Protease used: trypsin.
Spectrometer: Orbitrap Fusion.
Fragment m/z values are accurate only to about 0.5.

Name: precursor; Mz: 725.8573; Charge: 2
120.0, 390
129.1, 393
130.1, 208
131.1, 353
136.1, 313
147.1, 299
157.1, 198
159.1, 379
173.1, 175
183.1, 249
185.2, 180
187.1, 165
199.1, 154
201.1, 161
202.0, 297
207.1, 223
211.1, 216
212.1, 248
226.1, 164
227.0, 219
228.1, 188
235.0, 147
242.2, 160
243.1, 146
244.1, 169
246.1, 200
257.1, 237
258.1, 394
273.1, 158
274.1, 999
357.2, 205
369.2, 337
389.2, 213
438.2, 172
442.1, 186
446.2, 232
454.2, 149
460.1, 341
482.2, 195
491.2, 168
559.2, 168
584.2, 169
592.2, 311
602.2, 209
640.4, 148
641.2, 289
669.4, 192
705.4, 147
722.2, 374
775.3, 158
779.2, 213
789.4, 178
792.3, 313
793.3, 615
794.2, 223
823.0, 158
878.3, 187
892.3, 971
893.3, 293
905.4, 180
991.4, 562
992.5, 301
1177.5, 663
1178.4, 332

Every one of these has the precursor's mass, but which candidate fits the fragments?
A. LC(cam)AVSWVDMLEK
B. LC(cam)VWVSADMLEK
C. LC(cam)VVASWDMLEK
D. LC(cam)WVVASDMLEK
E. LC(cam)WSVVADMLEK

Which one? D, LC(cam)WVVASDMLEK. b and y ions with a match: 5 for A, 8 for B, 5 for C, 11 for D and 7 for E.

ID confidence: firm, 99%
Annotated peaks: 129.1 y1-H2O, 147.1 y1, 159.1 imm(W), 246.1 a2, 274.1 b2, 389.2 y3, 442.1 b3-H2O, 460.1 b3, 559.2 b4, 669.4 y11++, 722.2 y6, 775.3 y7-H2O, 793.3 y7, 794.2 y7 isotope, 892.3 y8, 893.3 y8 isotope, 991.4 y9, 992.5 y9 isotope, 1177.5 y10, 1178.4 y10 isotope